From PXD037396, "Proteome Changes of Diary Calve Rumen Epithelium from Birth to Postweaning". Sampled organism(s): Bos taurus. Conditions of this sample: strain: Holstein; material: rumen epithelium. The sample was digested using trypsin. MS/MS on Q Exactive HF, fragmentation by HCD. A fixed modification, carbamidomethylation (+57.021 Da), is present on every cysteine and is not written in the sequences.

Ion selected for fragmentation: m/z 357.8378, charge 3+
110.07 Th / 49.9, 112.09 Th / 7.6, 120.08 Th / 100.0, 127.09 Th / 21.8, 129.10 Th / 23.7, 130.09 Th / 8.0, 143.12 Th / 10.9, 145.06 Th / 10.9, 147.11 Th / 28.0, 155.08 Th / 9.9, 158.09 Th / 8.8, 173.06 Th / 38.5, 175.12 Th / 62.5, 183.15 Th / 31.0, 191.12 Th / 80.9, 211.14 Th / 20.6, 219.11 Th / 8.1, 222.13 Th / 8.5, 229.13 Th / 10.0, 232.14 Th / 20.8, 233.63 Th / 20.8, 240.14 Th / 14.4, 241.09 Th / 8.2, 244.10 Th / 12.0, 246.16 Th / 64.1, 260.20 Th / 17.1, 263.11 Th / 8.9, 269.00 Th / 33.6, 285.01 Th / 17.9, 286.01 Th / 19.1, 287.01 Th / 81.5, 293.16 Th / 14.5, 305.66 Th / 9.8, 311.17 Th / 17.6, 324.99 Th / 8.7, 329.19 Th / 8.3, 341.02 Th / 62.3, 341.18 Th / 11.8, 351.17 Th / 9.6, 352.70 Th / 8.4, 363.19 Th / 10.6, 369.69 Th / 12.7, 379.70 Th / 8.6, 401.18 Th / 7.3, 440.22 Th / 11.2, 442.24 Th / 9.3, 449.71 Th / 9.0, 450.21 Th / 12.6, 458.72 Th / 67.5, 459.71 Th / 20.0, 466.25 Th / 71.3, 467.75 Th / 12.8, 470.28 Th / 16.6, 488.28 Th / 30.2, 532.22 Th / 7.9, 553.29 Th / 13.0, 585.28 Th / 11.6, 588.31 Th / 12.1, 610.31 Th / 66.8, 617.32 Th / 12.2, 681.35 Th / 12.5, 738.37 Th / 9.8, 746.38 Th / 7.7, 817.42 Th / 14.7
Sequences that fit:
1. AFDGAGSPHGR (0.99)
Molecular formula: C45H66N16O15
Share of listed intensity explained: 38%
Cleavages seen: 8 of 10
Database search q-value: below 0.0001
Source protein: Protein phosphatase 1 regulatory subunit 13 like (PPP1R13L, F6RNH4)
Protein positions: 235-245
Organism: Bos taurus
Measured neutral mass: 1070.492 Da
Order not fixed by the main ion series: A1-F2, P8-H9
Annotation: 110.07: H immonium | 112.09: R-NH3 immonium | 120.08: F immonium | 158.09: y1-NH3 | 175.12: y1 | 191.12: a2 | 219.11: b2 | 232.14: y2 | 233.63: y4++ | 305.66: y6++ | 341.18: y7++ | 369.69: y8++ | 466.25: y4 | 553.29: y5 | 610.31: y6 | 681.35: y7 | 738.37: y8